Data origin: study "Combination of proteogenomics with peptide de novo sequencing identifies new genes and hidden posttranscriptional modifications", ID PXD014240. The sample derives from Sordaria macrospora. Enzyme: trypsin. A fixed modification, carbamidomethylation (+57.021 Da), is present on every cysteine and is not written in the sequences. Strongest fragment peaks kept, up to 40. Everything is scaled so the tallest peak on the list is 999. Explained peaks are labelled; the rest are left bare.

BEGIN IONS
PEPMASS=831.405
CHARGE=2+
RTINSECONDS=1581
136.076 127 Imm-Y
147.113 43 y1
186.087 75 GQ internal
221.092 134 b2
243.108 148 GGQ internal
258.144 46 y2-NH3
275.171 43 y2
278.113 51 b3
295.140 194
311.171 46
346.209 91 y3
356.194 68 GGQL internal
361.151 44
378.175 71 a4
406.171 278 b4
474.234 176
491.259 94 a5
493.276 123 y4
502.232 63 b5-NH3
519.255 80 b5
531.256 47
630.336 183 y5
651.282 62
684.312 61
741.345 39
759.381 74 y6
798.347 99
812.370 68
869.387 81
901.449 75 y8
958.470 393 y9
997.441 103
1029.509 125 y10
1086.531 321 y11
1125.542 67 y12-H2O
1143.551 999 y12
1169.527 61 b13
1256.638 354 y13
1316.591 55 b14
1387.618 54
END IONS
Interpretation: YGGQLGGAGAAEHFAQK
Confidence in the match: 99%
PTMs: none | Molecular formula: C73H108N22O23 | Intensity explained: 80% | Bond coverage: 14 of 16 | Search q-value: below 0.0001 | Organism: Sordaria macrospora | Observed mass: 1660.795 Da